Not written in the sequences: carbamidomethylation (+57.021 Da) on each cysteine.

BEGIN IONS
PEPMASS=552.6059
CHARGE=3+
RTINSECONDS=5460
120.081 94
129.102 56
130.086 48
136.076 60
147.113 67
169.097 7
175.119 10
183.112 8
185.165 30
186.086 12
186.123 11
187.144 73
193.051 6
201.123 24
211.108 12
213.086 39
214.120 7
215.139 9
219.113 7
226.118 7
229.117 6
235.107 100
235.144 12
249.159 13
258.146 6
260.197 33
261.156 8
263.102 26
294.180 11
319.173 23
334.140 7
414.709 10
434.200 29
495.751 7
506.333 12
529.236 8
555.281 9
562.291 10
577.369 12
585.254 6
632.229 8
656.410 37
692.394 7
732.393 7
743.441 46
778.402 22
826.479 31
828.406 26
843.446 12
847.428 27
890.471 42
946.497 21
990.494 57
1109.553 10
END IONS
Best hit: DFANVYVDAVKDSGR - 0.99
PTMs: none
Molecular formula: C72H110N20O25
Calculated mass: 1654.7951 Da
Explained intensity: 36%
Cleavages seen: 10 of 14
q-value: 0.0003
Measured neutral mass: 1654.796 Da
Residues whose order the peaks leave open: D1-F2, N4-V5, A9-V10, S13-G14
Labelled peaks:
immonium F: 120.081
immonium Y: 136.076
y1: 175.119
a2: 235.107
b2: 263.102
y3: 319.173
b3: 334.140
y4: 434.200
b5-H2O: 529.236
y10²⁺: 555.281
y5: 562.291
y7: 732.393
p²⁺: 828.406
y8: 847.428
y9: 946.497
y10: 1109.553

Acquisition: Protein digestion was performed with trypsin. Mass spectrometer: Q Exactive Plus.